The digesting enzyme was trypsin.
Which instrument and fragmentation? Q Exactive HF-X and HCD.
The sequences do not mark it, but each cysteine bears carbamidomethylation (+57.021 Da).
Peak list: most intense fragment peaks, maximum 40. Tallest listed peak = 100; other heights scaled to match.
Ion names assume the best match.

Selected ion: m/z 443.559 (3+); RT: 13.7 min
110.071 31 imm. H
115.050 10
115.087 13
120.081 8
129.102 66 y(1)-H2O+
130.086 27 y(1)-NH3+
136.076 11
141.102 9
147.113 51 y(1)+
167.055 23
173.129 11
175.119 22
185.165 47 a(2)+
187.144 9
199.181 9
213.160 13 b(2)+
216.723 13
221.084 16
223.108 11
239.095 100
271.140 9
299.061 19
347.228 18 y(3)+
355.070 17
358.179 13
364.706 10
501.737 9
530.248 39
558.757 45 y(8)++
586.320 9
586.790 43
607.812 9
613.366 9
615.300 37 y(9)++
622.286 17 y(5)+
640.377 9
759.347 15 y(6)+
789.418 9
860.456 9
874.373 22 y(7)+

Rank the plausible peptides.
VLK[+114.0429]DHCDSLK
Confidence in the match: 99%

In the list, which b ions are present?
b2.

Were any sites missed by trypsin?
Zero.